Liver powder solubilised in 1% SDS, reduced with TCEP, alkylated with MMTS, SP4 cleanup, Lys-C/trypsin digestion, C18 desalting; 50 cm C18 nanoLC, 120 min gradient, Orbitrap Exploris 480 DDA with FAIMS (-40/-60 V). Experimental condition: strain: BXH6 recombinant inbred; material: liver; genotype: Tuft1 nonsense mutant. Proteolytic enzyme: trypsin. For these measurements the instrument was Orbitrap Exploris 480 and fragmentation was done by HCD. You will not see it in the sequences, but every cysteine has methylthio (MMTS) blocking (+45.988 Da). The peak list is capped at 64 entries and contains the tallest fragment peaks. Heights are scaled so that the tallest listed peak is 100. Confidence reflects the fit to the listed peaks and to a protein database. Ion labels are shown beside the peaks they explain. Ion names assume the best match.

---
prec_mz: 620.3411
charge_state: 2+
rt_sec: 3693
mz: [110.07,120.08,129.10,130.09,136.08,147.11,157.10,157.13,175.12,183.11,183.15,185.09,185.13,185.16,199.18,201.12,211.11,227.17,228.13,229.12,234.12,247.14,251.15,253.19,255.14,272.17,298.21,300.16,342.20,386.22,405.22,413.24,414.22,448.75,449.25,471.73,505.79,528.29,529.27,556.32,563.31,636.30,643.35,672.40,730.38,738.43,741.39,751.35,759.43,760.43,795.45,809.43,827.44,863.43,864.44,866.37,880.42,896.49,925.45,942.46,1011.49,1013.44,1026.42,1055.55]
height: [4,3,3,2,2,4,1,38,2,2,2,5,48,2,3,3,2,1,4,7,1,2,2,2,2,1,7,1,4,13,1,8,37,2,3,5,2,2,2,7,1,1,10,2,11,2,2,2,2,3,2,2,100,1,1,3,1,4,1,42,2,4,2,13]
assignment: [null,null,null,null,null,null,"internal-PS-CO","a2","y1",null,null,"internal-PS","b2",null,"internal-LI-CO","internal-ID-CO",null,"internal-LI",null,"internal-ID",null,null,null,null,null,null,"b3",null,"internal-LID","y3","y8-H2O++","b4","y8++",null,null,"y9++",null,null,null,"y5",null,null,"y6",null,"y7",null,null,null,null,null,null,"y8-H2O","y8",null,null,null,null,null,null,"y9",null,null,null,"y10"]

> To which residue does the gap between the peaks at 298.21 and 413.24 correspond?
Between the peaks lies a gap of 115.03, matching aspartate (D), for which the residue mass is 115.03.

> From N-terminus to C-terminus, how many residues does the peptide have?
Residues: 12.

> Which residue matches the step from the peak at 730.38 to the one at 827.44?
The gap is 97.06, which matches proline (P), residue mass 97.05.

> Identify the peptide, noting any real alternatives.
ALIDPSSGLPNR, probability 0.98

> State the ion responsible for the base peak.
The peak at m/z 827.44 is assigned to y8, which represents the last 8 residues (PSSGLPNR), charge 1+.

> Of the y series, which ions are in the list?
y1, y3, y5, y6, y7, y8, y9 and y10.